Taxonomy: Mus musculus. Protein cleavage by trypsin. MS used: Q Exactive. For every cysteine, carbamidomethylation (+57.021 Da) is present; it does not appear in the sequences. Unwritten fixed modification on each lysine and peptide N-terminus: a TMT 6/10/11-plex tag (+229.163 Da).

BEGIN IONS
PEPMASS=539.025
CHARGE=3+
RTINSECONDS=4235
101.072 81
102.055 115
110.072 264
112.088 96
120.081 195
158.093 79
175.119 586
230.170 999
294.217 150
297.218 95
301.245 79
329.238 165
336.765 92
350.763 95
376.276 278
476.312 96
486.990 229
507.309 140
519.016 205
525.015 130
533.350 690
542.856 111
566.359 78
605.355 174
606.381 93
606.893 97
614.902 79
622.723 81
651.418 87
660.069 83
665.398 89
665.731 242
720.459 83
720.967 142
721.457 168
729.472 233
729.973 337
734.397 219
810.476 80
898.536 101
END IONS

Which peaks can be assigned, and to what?
175.119 is y1, 294.217 is b1^2, 350.763 is b2^2, 614.902 is b6^2, 720.967 is b8^2, 158.093 is y1-NH3, 898.536 is y7-NH3, 606.381 is b6-NH3^2, 533.350 is p-NH3^3, 101.072 is immonium Q, 112.088 is immonium R-NH3, 120.081 is immonium F, 230.170 is cleaved tag

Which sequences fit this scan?
  KLPFQRLVR [highly likely, 95%]

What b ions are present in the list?
b1, b2, b6 and b8.

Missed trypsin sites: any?
Missed after K1 and R6; count 2.

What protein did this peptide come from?
Histone H3.3 (H3-3a, P84244), residues 65 to 73 (not unique: other genes encoding it, 8).

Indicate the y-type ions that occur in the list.
y1.